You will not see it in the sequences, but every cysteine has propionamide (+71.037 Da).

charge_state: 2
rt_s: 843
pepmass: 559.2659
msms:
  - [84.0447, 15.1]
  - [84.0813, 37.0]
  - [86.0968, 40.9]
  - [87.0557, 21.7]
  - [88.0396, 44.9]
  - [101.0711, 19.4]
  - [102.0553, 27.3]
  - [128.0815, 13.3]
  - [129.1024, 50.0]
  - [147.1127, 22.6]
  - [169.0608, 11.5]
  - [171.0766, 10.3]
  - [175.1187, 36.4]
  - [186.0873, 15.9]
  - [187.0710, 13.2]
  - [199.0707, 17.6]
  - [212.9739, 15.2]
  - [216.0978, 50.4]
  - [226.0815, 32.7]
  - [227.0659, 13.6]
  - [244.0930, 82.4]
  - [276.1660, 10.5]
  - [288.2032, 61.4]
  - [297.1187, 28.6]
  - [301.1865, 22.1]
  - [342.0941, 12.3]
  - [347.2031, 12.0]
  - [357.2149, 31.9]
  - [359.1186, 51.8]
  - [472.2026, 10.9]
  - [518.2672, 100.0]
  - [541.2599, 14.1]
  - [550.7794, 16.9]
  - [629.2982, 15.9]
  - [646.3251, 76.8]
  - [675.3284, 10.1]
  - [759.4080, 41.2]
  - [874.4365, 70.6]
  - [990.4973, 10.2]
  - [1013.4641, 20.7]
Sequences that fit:
1) NEDLQGNATR - 99%
Mods: none; Precursor mass error: +1.1 ppm; Bonds covered: 7 of 9; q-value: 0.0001; From protein: Ethanolamine-phosphate phospho-lyase (ETNPPL, Q5E9S4); Species: Bos taurus; Observed mass: 1116.517 Da; Order not fixed by the main ion series: N1-E2, G6-N7
Peak annotations: 175.12 (y1 +R) | 276.17 (y2 +T) | 347.20 (y3 +A) | 518.27 (y5 +GN) | 646.33 (y6 +Q) | 759.41 (y7 +L) | 874.44 (y8 +D) | 244.09 (b2 +NE) | 359.12 (b3 +D) | 472.20 (b4 +L) | 629.30 (y6-NH3) | 226.08 (b2-H2O) | 227.07 (b2-NH3) | 342.09 (b3-NH3) | 87.06 (a1) | 216.10 (a2) | 186.09 (internal QG) | 84.04 (E-H2O immonium) | 86.10 (L/I immonium) | 88.04 (D immonium) | 101.07 (Q immonium) | 102.06 (E immonium)

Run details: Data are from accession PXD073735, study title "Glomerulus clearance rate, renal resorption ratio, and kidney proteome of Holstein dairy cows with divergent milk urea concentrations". The sample was sourced from Bos taurus. Sample details: strain: German Holstein; material: kidney cortex and medulla; medium: total mixed ration, 15% crude protein. The peptides come from proteins digested with trypsin. Instrument of acquisition: Q Exactive HF.